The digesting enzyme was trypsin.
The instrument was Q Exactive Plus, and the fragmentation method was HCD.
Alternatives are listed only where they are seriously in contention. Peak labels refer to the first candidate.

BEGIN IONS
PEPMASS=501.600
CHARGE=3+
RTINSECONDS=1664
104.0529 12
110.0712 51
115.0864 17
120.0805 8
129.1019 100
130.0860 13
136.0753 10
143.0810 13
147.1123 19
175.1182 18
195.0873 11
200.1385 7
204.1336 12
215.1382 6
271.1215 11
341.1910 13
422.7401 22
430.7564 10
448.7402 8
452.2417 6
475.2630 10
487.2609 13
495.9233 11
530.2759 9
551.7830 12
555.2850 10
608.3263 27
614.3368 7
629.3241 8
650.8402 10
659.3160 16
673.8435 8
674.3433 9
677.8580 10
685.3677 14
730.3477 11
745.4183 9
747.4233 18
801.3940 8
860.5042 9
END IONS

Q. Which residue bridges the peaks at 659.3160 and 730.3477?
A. The gap amounts to 71.0317; the matching residue is alanine (A) at residue mass 71.0371.

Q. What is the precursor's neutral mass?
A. It is 1501.778 Da, since (m/z − 1.00728) × 3 gives that value.

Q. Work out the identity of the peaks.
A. immonium M at 104.05, y1 at 175.12, b2-NH3 at 271.12, y8++ at 422.74, y4 at 475.26, y9++ at 487.26, precursor-NH3+++ at 495.92, b4 at 530.28, y10++ at 551.78, y11++ at 608.33, y5-NH3 at 614.34, b11++ at 629.32, b5 at 659.32, y12-NH3++ at 677.86, y6-NH3 at 685.37, b6 at 730.35, b7 at 801.39

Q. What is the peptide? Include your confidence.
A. MRIEEAAARTQAR
Certainty: confident, 99%
Other possibilities: none

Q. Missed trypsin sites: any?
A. 2: after R2 and R9.